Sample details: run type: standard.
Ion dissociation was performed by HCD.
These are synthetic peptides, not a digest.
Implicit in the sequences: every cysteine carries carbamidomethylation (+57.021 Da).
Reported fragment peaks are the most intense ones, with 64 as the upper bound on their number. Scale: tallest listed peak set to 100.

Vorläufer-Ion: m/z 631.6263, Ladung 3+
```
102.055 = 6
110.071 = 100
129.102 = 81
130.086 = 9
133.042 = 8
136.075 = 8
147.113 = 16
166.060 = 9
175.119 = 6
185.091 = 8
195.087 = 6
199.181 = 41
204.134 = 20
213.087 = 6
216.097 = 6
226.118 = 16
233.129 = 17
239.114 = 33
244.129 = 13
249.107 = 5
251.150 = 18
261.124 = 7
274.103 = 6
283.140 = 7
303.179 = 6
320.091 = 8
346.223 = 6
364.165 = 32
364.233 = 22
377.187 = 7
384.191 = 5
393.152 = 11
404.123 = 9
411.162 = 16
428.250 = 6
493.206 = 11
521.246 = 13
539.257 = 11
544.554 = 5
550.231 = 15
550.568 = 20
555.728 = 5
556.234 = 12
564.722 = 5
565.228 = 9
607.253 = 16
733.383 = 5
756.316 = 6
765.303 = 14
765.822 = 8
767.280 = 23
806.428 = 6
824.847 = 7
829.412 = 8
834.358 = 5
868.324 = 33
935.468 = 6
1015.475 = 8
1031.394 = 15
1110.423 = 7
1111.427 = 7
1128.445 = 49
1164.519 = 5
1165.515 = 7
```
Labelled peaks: 147.113: y(1); 204.134: y(2); 364.165: y(3); 493.206: y(4); 607.253: y(5); 767.280: y(6); 868.324: y(7); 1031.394: y(8); 1128.445: y(9); 564.722: y(9)^2; 556.234: y(14)^3; 364.233: b(3); 129.102: y(1)-H2O; 130.086: y(1)-NH3; 1110.423: y(9)-H2O; 1111.427: y(9)-NH3; 555.728: y(9)-H2O^2; 756.316: y(13)-H2O^2; 824.847: y(14)-H2O^2; 346.223: b(3)-H2O; 199.181: a(2); 233.129: internal PY-CO; 239.114: internal HT; 244.129: internal DK; 251.150: internal IH; 261.124: internal PY; 274.103: internal TGD; 404.123: internal CNE; 411.162: internal HTGD; 102.055: Imm-E; 110.071: Imm-H; 133.042: Imm-C(cam); 136.075: Imm-Y
Proposed peptide: IIHTGDKPYTCNECGK (99%)
Modified residues: only the fixed ones | Chemical formula: C79H125N23O27S2 | Mass error: +0.7 ppm | Bond coverage: 11 of 15 | Measured neutral mass: 1891.857 Da | Order taken from the database: T4-K7